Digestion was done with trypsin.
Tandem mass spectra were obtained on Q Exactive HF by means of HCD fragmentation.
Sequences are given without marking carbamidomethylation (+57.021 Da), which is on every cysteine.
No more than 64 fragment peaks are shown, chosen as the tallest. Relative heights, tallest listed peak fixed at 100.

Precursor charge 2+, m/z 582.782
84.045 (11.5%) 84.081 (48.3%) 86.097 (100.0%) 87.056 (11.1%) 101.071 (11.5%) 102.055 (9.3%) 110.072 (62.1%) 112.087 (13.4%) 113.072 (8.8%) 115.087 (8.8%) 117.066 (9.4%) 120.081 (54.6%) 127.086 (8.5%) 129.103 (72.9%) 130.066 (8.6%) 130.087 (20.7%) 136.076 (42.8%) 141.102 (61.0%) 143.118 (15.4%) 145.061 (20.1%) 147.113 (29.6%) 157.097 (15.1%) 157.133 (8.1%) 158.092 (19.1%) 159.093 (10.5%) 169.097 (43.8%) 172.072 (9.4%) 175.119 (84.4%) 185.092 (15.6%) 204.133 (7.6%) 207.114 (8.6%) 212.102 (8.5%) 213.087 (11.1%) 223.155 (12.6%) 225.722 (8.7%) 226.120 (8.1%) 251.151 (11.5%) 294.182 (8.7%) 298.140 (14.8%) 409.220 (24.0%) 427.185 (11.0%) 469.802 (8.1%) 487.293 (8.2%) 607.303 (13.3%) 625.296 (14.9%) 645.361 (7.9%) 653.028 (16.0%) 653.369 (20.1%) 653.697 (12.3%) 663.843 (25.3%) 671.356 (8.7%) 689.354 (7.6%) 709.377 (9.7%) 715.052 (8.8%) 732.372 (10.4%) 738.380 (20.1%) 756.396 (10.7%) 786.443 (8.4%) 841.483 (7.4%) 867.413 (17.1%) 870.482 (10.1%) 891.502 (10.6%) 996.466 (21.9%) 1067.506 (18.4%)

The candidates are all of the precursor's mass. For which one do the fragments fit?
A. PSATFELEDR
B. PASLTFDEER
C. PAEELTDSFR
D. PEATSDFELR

C (PAEELTDSFR). Compare the matched b and y ions: 3 for A, 4 for B, 9 for C and 4 for D.

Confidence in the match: 99%
Peak annotations: 86.097 = imm L/I | 175.119 = y1 | 141.102 = a2 | 120.081 = imm F | 169.097 = b2 | 409.220 = y3 | 996.466 = y8 | 738.380 = y6 | 158.092 = y1-NH3 | 1067.506 = y9 | 625.296 = y5 | 298.140 = b3 | 112.087 = imm R-NH3 | 84.045 = imm E-H2O | 427.185 = b4 | 102.055 = imm E